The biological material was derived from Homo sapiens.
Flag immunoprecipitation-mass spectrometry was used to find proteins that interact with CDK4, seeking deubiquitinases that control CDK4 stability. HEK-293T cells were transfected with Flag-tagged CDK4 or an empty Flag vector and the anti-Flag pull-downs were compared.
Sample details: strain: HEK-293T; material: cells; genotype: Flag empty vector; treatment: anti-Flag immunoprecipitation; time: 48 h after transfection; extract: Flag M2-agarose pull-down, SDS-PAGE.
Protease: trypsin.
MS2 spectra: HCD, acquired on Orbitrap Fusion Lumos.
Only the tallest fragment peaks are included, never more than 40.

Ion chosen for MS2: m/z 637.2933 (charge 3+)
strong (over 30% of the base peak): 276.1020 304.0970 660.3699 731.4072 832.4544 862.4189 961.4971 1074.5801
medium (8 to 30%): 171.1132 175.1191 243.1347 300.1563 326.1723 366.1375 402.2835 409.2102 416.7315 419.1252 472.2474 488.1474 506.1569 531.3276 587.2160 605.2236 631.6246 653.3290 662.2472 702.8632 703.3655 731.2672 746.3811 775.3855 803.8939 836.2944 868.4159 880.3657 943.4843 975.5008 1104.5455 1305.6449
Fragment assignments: y1 +R (175.1191), y3 +VK (402.2835), y4 +E (531.3276), y5 +E (660.3699), y6 +A (731.4072), y7 +T (832.4544), y7^2+ (416.7315), y8 +E (961.4971), y9 +L (1074.5801), b7 (836.2944), y8-H2O (943.4843), y8-H2O^2+ (472.2474), parent-NH3^3+ (631.6246), int LE (243.1347)
Proposed sequence: (cam)-MEDSVGC(cam)LETAEEVKR
ID confidence: about even
Neutral mass: 1908.858 Da